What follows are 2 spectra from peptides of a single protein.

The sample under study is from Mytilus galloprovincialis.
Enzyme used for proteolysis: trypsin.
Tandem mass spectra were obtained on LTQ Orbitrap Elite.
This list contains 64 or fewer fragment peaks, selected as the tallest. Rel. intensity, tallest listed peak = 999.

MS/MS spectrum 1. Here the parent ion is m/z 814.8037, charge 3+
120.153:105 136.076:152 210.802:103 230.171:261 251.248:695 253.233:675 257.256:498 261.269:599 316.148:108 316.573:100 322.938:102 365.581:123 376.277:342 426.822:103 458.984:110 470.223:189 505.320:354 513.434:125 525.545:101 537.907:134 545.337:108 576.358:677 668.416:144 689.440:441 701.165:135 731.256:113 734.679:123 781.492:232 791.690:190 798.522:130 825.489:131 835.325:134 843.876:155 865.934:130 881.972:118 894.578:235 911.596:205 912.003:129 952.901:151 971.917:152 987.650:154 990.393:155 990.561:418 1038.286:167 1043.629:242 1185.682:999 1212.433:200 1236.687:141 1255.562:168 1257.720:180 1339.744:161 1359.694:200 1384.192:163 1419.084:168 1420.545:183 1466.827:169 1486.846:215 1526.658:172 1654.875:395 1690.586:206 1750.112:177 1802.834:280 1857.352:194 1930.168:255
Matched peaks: {"intact tag": 230.171, "int. LSD": 316.148, "y1": 376.277, "int. PGLSD": 470.223, "y2": 505.320, "y3": 576.358, "b3-NH3": 668.416, "y4": 689.440, "b4-NH3": 781.492, "b4": 798.522, "b5-NH3": 894.578, "b5": 911.596, "y7": 990.561, "b7": 1185.682, "y10": 1257.720, "b9": 1339.744, "b12": 1654.875}
What it could be:
- (+229.16)-RWLLLC(+57.02)NPGLSDVIAEK(+229.16) 99%

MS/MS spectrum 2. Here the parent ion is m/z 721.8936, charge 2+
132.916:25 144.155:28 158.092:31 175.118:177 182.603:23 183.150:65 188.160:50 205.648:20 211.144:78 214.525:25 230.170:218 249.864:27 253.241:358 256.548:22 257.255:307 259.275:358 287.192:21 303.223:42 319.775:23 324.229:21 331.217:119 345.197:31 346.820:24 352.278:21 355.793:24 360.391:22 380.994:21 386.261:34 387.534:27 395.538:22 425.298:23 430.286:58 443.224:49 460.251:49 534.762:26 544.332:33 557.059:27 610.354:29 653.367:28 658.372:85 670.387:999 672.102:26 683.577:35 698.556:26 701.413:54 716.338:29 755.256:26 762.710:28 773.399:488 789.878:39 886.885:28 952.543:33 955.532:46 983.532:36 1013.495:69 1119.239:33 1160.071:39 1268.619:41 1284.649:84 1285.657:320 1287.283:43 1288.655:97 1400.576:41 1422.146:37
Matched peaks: {"y1-NH3": 158.092, "y1": 175.118, "int. PI-CO": 183.150, "int. PI": 211.144, "intact tag": 230.170, "a1": 303.223, "int. PII": 324.229, "b1": 331.217, "b2": 430.286, "y4-NH3": 443.224, "y4": 460.251, "b3": 544.332, "y6-NH3": 653.367, "b4": 658.372, "y6": 670.387, "b5": 773.399, "b7": 983.532, "y9": 1013.495}
What it could be:
- (+229.16)-TVNNDPIIGDR 99%

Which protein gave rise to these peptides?
Alpha-1,4 glucan phosphorylase (MGAL_10B047227, A0A8B6CW94).

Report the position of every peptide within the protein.
RWLLLCNPGLSDVIAEK (492-508), TVNNDPIIGDR (631-641).

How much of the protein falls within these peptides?
Out of 855 residues, 28; that is 3%.